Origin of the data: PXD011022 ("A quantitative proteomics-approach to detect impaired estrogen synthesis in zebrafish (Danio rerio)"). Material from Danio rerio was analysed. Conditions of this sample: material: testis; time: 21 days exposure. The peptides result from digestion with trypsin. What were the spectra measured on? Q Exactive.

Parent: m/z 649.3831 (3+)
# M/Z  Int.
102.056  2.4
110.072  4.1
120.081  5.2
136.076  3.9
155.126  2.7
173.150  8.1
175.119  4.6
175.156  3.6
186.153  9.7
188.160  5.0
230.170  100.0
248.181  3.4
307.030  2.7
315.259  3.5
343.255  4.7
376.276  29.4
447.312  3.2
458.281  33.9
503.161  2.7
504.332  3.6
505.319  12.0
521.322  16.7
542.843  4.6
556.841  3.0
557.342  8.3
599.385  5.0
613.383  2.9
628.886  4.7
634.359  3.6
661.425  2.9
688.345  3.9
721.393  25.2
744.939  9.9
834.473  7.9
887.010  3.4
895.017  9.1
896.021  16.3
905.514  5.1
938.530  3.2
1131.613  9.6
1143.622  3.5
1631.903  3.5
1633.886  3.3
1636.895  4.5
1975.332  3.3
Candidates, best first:
  [+229.1629]-IDK[+229.1629]PEAISEEK[+229.1629] - confident, 99%
PTMs: a TMT 6/10/11-plex tag on the N-terminus, a TMT 6/10/11-plex tag on K3 and a TMT 6/10/11-plex tag on K11; Elemental formula: C78[13C]12H151N16[15N]3O27; Precursor error: -3.4 ppm; Bonds covered: 9 of 10; Protein: small monomeric GTPase (sar1b, Q6PBX2); Species: Danio rerio; Stretches of unproven order: P4-E5
Fragment assignments:
  376.28 y1
  505.32 y2
  634.36 y3
  721.39 y4
  834.47 y5
  905.51 y6
  1131.61 y8
  744.94 y9++
  343.26 b1
  458.28 b2
  521.32 b5++
  556.84 b6++
  613.38 b7++
  315.26 a1
  102.06 imm E
  230.17 cleaved tag